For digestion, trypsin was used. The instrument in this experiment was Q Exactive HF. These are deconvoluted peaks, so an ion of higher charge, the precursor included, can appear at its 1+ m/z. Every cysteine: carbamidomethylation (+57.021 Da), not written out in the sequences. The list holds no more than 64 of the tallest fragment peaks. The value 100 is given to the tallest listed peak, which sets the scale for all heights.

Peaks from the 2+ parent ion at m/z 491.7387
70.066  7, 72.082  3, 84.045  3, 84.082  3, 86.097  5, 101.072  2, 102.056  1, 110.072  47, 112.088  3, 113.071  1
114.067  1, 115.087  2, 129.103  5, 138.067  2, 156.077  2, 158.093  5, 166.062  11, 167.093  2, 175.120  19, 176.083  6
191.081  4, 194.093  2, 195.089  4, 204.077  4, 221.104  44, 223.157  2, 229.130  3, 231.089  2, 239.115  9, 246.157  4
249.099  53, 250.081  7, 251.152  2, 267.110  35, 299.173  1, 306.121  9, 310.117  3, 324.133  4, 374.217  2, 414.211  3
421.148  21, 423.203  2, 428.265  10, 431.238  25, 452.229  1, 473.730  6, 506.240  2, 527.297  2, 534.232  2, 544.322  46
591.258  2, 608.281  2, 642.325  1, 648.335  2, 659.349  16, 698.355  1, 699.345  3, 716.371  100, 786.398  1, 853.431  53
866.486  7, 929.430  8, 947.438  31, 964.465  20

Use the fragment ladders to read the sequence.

The precursor's neutral mass is 981.463 Da, given m/z 491.7387 and charge 2+.

y series, reading in from the C-terminus, initial value water plus a proton (19.018):
y1 175.120: +156.102 = R
y2 246.157: +71.037 = A
y3 374.217: +128.060 = Q
y4 431.238: +57.021 = G
y5 544.322: +113.084 = L/I
y6 659.349: +115.027 = D
y7 716.371: +57.022 = G
y8 853.431: +137.060 = H
Last y ion to MH+: 129.04 = E

b series, N-terminal residue first, counted from a proton (1.007):
b2 267.110: +266.103 = possibly E + H
b3 324.133: +57.023 = G

The matched peptide reads EHGDLGQAR and has a calculated mass of 981.463 Da. The mass differences alone cannot distinguish L from I.

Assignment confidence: almost certain, 99%
Peak annotations:
* 175.120 = y1
* 246.157 = y2
* 374.217 = y3
* 431.238 = y4
* 544.322 = y5
* 659.349 = y6
* 716.371 = y7
* 853.431 = y8
* 267.110 = b2
* 324.133 = b3
* 158.093 = y1-NH3
* 229.130 = y2-NH3
* 414.211 = y4-NH3
* 527.297 = y5-NH3
* 642.325 = y6-NH3
* 698.355 = y7-H2O
* 699.345 = y7-NH3
* 249.099 = b2-H2O
* 306.121 = b3-H2O
* 421.148 = b4-H2O
* 534.232 = b5-H2O
* 591.258 = b6-H2O
* 102.056 = a1
* 239.115 = a2
* 167.093 = int HG-CO
* 195.089 = int HG
* 299.173 = int LGQ
* 310.117 = int HGD
* 423.203 = int HGDL
* 84.045 = imm E-H2O
* 86.097 = imm L/I
* 101.072 = imm Q
* 110.072 = imm H
* 112.088 = imm R-NH3